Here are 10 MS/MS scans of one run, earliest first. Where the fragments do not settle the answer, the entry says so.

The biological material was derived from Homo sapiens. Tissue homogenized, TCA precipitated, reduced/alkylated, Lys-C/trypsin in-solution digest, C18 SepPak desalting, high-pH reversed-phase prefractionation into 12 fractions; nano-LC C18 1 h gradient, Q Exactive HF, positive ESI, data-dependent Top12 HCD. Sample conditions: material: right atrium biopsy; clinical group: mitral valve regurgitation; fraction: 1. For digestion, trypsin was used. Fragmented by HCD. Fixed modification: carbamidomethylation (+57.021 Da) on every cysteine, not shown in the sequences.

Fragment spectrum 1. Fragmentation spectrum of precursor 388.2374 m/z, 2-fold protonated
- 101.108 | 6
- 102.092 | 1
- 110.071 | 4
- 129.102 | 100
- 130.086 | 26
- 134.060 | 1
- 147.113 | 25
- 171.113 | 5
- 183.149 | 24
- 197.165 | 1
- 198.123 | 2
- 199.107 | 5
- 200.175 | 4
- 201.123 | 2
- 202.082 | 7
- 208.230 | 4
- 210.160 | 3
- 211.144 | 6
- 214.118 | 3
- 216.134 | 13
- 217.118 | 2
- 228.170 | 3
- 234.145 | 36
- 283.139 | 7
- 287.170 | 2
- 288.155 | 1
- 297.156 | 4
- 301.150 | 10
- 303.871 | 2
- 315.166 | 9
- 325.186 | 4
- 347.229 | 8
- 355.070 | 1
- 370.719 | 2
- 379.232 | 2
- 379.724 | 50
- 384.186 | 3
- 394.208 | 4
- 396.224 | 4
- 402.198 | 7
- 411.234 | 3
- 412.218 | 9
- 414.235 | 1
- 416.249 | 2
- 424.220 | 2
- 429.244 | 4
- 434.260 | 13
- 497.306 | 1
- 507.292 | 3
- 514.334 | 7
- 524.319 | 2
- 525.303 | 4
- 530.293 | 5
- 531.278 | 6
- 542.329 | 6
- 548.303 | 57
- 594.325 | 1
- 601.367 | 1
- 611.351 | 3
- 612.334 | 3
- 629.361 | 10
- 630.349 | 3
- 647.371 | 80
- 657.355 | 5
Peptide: KVADKSK
Assignment confidence: possible, 45%
Other possibilities: NVSKISK - unlikely, 10%
Marked peaks (best match):
ion	m/z
y(1)-H2O	129.102
y(6)	647.371
y(5)	548.303
p-NH3++	379.724
y(2)	234.145
y(1)-NH3	130.086
y(1)	147.113
y(2)-H2O	216.134
b(6)	629.361
internal-ADK	315.166
a(5)	514.334
internal-ADKS	402.198
b(2)-NH3	211.144
y(5)-NH3	531.278
b(5)	542.329
a(1)	101.108
y(5)-H2O	530.293
b(4)-NH3++	199.107
internal-VA	171.113
b(4)-H2O	396.224
b(5)-NH3	525.303
a(2)	200.175
b(2)-H2O	210.160
b(6)-H2O	611.351
y(6)-NH3	630.349
b(6)-NH3	612.334
b(2)	228.170
b(5)-H2O	524.319
p-H2O++	379.232
y(2)-NH3	217.118
a(6)	601.367
b(4)	414.235

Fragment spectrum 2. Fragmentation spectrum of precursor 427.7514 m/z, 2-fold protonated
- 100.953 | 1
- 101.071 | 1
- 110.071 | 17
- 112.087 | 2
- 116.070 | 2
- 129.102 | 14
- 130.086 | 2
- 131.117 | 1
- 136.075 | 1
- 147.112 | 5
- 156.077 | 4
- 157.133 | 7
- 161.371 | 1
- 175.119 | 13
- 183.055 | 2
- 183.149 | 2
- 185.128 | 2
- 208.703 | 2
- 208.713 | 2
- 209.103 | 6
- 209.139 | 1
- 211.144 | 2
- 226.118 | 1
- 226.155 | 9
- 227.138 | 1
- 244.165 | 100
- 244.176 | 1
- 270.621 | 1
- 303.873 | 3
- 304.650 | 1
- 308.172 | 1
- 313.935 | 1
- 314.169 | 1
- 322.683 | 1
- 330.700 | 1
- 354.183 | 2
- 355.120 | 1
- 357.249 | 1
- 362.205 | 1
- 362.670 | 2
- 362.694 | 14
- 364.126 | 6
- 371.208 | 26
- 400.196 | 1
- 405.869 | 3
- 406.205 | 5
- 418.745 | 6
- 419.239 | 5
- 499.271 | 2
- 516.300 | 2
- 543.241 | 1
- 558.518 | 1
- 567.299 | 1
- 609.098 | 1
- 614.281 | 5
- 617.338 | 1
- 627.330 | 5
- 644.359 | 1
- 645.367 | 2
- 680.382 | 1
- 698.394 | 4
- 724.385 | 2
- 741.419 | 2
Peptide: LPQGQRR
Assignment confidence: possible, 40%
Other possibilities: -
Marked peaks:
ion	m/z
y(6)++	371.208
y(6)-NH3++	362.694
y(1)	175.119
p-H2O++	418.745
y(5)-NH3	627.330
p-NH3++	419.239
imm(R-NH3)	112.087
y(6)-NH3	724.385
b(2)	211.144
y(4)-NH3	499.271
y(4)	516.300
a(2)	183.149
b(6)	680.382
y(5)-NH3++	314.169
y(5)++	322.683
y(5)	644.359
internal-PQGQR	567.299
imm(Q)	101.071

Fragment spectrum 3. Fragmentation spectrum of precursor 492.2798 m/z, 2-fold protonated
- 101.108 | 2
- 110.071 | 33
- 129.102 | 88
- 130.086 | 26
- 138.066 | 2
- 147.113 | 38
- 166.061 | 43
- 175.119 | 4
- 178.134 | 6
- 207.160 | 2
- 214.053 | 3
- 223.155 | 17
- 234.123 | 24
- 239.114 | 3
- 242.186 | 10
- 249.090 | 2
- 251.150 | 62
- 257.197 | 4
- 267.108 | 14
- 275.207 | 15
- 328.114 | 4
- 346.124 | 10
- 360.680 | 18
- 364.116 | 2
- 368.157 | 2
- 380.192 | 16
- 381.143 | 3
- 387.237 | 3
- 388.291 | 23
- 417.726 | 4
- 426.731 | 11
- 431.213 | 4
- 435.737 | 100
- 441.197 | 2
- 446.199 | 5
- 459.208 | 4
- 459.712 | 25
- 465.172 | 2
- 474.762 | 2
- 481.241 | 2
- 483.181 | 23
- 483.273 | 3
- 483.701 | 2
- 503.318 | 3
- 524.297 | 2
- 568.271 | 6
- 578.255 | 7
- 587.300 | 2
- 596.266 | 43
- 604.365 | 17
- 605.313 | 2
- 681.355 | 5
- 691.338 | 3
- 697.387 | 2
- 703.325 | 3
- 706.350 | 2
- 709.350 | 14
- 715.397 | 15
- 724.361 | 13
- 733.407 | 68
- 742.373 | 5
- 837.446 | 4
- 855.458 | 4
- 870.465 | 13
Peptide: [Acetyl]-SHTEVKLK
Assignment confidence: possible, 50%
Other possibilities: -
Marked peaks:
ion	m/z
y(1)-H2O	129.102
b(5)	596.266
y(1)	147.113
imm(H)	110.071
y(1)-NH3	130.086
y(3)	388.291
b(2)	267.108
b(6)	724.361
y(2)-H2O	242.186
b(5)-H2O	578.255
a(5)	568.271
b(7)	837.446
p-H2O++	483.273
a(2)	239.114
b(6)-H2O	706.350
b(3)	368.157
imm(K)	101.108

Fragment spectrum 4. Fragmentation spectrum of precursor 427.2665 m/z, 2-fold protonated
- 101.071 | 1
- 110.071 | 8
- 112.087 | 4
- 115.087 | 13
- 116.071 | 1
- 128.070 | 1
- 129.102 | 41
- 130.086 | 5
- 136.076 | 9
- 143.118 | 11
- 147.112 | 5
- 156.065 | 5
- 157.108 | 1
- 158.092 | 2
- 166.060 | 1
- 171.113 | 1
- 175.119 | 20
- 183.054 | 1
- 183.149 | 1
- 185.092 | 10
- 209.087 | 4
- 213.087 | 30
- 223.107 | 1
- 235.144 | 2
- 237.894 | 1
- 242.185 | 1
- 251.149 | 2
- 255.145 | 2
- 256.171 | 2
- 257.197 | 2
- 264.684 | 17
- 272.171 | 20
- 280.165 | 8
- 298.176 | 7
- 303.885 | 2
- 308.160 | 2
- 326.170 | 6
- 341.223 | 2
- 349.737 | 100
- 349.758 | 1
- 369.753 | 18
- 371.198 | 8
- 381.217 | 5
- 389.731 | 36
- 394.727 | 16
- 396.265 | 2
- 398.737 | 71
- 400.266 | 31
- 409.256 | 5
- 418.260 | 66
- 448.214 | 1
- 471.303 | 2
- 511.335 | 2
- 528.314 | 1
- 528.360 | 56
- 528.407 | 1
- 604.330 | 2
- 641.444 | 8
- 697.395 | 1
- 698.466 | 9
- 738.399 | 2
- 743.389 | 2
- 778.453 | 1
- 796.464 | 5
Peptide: no reliable match

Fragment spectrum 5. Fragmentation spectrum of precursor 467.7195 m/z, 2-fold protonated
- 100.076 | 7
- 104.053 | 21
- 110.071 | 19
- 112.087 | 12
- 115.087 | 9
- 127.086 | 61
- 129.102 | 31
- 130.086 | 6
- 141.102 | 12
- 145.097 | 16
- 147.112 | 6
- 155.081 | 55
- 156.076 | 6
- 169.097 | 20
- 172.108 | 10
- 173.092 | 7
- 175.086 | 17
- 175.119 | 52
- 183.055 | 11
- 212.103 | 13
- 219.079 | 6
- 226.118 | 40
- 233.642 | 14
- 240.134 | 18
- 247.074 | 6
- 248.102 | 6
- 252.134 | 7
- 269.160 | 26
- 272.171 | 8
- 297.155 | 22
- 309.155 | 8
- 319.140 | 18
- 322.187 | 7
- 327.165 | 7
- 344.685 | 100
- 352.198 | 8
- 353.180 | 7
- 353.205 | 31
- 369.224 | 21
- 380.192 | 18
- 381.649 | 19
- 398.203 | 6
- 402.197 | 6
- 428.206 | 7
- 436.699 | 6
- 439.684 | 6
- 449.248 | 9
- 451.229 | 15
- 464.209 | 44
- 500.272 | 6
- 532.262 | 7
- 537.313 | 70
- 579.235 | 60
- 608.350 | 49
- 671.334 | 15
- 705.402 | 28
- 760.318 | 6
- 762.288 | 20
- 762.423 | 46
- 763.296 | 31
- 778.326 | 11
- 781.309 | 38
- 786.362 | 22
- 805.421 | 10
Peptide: no peptide assigned

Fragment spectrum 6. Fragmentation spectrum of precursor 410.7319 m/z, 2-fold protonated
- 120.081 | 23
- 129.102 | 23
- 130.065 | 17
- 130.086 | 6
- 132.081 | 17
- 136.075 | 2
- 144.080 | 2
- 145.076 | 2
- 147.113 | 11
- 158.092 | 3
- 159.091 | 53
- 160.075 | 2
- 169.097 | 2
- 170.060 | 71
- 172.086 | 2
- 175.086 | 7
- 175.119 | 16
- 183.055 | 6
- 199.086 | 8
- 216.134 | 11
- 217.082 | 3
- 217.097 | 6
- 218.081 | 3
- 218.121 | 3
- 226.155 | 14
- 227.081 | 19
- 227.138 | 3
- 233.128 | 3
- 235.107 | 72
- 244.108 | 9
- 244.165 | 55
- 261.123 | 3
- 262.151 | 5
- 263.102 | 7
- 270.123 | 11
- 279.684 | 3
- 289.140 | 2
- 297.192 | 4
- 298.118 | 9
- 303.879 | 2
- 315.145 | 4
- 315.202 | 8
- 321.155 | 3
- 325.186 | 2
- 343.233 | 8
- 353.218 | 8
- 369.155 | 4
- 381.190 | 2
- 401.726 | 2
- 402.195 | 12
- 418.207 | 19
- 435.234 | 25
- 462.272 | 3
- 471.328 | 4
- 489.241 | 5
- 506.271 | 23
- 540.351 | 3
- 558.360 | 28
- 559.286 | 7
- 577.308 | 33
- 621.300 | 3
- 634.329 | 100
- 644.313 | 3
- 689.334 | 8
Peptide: unidentified
Part of the spectrum fits: WGAAPYR, 2+, precursor 410.71. Ions: y(1) 175.119, b(2) 244.108, b(3) 315.145, y(3) 435.234, y(4) 506.271, y(5) 577.308, y(6) 634.329

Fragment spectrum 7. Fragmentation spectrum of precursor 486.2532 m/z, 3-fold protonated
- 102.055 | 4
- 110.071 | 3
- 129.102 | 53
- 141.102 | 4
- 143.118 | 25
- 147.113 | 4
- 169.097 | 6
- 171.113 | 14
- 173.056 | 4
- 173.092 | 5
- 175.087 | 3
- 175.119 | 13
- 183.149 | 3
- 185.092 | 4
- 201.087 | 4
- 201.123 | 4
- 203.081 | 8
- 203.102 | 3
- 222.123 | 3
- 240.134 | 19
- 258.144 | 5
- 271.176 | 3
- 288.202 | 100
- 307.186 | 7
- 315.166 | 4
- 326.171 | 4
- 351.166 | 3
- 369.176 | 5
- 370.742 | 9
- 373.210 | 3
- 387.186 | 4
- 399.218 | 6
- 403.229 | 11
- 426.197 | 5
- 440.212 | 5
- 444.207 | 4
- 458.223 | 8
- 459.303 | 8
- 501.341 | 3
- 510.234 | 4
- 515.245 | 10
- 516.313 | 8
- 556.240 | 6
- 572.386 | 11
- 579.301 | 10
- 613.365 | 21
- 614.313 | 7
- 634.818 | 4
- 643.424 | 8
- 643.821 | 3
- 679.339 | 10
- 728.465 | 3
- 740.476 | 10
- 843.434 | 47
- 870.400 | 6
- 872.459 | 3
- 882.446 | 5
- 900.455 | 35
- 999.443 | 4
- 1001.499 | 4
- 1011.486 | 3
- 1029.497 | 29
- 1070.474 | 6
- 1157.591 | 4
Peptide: no peptide assigned

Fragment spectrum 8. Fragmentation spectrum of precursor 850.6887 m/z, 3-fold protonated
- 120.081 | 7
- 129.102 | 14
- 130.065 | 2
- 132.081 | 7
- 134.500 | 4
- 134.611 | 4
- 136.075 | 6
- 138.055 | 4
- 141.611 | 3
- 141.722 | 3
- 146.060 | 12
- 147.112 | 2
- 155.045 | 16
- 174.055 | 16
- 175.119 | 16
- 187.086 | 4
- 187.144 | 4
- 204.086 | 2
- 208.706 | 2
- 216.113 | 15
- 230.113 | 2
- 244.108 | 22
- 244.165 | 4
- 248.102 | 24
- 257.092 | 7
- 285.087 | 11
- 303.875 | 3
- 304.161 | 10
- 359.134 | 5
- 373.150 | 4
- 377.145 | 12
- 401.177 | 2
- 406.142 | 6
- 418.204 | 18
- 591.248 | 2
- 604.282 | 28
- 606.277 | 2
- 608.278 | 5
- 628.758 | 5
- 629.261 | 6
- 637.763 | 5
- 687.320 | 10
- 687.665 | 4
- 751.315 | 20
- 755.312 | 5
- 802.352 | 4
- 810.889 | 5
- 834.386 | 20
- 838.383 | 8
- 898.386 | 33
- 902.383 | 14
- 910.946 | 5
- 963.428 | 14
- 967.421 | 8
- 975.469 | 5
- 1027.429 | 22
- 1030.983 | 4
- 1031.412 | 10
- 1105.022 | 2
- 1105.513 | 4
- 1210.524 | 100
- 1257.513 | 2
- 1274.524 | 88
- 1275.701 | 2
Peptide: unidentified

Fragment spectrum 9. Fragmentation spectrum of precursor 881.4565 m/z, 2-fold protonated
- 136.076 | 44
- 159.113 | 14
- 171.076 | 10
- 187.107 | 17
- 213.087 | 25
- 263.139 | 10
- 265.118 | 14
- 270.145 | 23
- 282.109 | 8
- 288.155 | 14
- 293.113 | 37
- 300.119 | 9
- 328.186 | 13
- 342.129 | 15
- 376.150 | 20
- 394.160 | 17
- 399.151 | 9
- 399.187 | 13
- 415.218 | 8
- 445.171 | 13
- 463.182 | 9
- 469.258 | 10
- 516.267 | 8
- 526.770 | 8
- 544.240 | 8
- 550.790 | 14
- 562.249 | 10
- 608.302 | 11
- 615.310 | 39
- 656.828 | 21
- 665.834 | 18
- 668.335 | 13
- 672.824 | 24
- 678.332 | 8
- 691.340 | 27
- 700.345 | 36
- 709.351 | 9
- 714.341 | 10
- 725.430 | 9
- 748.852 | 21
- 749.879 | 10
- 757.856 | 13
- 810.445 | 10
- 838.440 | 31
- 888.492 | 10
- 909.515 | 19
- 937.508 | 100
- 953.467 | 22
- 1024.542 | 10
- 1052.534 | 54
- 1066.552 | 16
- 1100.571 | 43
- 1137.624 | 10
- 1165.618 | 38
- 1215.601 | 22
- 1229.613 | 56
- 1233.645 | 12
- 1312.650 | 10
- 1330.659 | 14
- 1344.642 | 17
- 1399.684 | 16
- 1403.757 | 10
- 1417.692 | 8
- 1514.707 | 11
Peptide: no peptide assigned

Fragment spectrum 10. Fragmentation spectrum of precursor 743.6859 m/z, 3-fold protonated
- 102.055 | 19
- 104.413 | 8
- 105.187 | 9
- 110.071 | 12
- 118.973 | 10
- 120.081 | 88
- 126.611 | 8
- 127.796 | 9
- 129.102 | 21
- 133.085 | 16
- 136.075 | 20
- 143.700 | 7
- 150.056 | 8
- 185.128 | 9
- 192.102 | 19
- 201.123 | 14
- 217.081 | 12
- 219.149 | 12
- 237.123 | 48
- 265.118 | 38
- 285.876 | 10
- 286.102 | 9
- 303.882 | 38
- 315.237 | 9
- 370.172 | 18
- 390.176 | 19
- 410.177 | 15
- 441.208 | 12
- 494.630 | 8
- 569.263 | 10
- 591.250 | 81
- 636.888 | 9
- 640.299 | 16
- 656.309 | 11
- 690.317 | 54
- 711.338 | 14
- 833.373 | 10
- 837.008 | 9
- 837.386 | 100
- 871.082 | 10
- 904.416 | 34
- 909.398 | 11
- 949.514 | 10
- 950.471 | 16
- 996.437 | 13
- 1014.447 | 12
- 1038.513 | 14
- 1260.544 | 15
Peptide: none found